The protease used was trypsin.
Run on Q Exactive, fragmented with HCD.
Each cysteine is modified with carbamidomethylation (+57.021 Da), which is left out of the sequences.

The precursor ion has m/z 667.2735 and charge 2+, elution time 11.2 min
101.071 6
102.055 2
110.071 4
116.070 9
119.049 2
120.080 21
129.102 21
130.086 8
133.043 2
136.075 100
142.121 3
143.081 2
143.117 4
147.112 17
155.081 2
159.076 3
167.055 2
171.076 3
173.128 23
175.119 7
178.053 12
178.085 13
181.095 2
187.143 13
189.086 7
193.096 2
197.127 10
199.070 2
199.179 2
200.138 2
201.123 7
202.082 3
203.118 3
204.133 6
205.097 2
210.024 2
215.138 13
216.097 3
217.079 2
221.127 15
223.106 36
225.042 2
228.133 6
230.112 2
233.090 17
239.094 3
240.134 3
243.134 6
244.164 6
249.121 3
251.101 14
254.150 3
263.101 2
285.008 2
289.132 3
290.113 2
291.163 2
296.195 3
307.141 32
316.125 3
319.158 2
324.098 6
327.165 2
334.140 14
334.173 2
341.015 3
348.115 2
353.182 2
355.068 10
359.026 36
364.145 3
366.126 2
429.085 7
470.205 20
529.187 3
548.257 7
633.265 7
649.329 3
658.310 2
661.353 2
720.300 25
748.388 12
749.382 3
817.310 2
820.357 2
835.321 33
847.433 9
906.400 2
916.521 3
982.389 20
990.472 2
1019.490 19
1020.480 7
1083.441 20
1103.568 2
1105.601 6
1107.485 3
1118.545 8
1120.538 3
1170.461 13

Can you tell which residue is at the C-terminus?
Lysine, K.

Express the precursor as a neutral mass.
The expression (m/z − 1.00728) × 2 evaluates to 1332.532 Da.

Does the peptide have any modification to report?
No modification to report.

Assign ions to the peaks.
147.112 (y1 +K) | 307.141 (y2 +C) | 470.205 (y3 +Y) | 633.265 (y4 +Y) | 720.300 (y5 +S) | 835.321 (y6 +D) | 982.389 (y7 +F) | 1083.441 (y8 +T) | 1170.461 (y9 +S) | 251.101 (b2 +YS) | 129.102 (y1-18) | 130.086 (y1-17) | 289.132 (y2-18) | 290.113 (y2-17) | 817.310 (y6-18) | 233.090 (b2-18) | 334.140 (b3-18) | 223.106 (a2) | 171.076 (int(ST-18)) | 189.086 (int(ST)) | 221.127 (int(TF-28)) | 249.121 (int(TF)) | 263.101 (int(FD)) | 324.098 (int(YC)) | 348.115 (int(DSY-18)) | 364.145 (int(TFD)) | 366.126 (int(DSY)) | 529.187 (int(DSYY)) | 120.080 (imm F) | 133.043 (imm C(cam)) | 136.075 (imm Y)

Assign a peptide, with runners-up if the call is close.
YSTFDSYYCK - 0.99

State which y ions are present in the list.
y1, y2, y3, y4, y5, y6, y7, y8 and y9.

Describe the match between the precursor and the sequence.
The theoretical value, m/z 667.2739, yields a relative error of -0.6 ppm.

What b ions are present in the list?
b2.